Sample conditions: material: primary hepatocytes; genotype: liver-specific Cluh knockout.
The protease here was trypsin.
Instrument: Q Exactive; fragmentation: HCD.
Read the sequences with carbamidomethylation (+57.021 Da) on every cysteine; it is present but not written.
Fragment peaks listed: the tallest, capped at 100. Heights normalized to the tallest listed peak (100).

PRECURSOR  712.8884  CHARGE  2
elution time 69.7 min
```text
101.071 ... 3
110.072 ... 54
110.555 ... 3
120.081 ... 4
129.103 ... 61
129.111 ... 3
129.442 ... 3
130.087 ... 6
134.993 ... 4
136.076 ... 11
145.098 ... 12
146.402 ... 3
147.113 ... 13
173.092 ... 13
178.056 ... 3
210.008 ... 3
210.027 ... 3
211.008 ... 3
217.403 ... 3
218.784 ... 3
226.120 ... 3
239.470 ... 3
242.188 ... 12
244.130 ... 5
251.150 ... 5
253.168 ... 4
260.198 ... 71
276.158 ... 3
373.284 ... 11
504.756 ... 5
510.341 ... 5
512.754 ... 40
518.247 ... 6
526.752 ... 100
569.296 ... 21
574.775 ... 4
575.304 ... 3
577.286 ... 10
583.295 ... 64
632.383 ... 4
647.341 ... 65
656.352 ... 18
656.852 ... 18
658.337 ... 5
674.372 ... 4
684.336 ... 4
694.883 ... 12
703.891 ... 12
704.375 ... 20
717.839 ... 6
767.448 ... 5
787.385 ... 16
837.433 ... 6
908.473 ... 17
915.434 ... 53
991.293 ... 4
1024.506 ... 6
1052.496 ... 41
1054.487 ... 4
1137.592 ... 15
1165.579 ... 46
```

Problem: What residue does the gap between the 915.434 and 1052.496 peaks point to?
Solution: Gap of 137.062 observed, consistent with residue mass 137.059 for histidine (H).

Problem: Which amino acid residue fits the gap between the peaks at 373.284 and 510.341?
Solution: Observed 137.057, residue mass 137.059, matched to histidine (H).

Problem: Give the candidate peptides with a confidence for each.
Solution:
1. LREQMEQHLKL: 99%

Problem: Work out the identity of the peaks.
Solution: 101.071 [imm. Q], 110.072 [imm. H], 242.188 [y(2)-H2O], 251.150 [internal HL], 253.168 [b(2)-NH3], 260.198 [y(2)], 373.284 [y(3)], 510.341 [y(4)], 518.247 [b(8)-NH3(2+)], 526.752 [b(8)(2+)], 569.296 [y(9)-H2O(2+)], 574.775 [b(9)-NH3(2+)], 583.295 [b(9)(2+)], 647.341 [b(10)(2+)], 656.352 [y(10)(2+)], 656.852 [y(10)(2+) iso1], 658.337 [b(5)], 703.891 [prec-H2O(2+)], 704.375 [prec-NH3(2+)], 767.448 [y(6)], 787.385 [b(6)], 915.434 [b(7)], 1024.506 [a(8)], 1052.496 [b(8)], 1137.592 [a(9)], 1165.579 [b(9)]